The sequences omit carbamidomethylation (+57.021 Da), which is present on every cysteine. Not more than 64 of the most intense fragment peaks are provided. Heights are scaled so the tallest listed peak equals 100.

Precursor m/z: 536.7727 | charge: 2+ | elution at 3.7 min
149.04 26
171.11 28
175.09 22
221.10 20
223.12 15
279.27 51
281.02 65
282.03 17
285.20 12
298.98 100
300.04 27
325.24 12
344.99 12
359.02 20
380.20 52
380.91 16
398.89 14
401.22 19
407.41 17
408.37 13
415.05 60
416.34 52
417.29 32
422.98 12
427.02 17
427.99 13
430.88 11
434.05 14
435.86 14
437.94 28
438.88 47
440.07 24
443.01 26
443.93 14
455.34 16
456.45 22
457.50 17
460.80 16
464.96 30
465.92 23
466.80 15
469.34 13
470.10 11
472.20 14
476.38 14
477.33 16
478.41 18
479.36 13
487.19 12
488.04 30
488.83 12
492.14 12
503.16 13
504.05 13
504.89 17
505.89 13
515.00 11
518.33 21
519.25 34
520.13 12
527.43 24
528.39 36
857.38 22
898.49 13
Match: VVDSDRPER 0.75
Marked peaks: a(2) = 171.11, y(1) = 175.09, y(4)²⁺ = 279.27, y(6)²⁺ = 380.20, y(3) or b(4) = 401.22, y(7)²⁺ = 437.94, y(7)-NH3 = 857.38, b(8) = 898.49

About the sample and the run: Sample source (organism): Homo sapiens. The sample: material: cerebrospinal fluid; clinical group: preeclampsia. Digest: trypsin. Note that the instrument was Orbitrap Fusion Lumos. The fragment scans are low resolution (about ±0.5 m/z).